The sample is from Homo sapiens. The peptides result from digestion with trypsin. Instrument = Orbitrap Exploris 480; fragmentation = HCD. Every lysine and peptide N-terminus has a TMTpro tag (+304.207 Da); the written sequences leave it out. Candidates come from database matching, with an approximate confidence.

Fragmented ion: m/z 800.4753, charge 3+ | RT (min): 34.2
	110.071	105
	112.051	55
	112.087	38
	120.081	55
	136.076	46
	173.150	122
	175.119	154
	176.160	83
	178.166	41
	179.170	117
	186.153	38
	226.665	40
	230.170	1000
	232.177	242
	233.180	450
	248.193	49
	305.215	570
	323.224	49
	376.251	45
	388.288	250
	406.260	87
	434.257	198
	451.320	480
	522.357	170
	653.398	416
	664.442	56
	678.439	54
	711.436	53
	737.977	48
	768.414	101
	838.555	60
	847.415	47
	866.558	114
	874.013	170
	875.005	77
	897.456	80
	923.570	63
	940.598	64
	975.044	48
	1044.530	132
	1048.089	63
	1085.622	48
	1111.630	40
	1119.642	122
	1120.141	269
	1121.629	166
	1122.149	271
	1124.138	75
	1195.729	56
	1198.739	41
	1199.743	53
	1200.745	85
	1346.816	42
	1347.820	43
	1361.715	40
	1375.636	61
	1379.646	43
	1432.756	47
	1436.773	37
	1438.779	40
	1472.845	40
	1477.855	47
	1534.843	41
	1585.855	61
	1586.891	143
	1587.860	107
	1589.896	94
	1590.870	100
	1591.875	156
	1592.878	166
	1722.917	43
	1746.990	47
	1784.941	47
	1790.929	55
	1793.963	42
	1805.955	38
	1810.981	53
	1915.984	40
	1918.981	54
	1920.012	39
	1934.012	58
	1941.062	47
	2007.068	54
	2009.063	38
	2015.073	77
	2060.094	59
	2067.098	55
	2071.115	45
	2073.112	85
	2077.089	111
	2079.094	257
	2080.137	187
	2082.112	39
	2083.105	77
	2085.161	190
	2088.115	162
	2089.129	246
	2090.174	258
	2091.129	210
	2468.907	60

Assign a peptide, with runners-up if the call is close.
EKGKFEDMAK
Match probability: 0.99

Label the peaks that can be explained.
305.215 [tag ion], 451.320 [y1], 653.398 [y3], 434.257 [b1], 522.357 [y2], 874.013 [b7^2], 1044.530 [y6], 866.558 [b2], 768.414 [y4], 406.260 [a1], 897.456 [y5], 923.570 [b3], 838.555 [a2], 120.081 [Imm-F], 678.439 [b4^2], 975.044 [b9^2], 1746.990 [b7]

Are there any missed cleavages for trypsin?
Count: 2. Location: after K2 and K4.

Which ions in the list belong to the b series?
b1, b2, b3, b4, b7 and b9.

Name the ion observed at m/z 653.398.
The peak at m/z 653.398 is assigned to y3, which represents the last 3 residues (MAK), charge 1+.

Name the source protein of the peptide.
High mobility group protein B1 (HMGB1, P09429), residues 56 to 65; number of other genes with the same peptide: 2.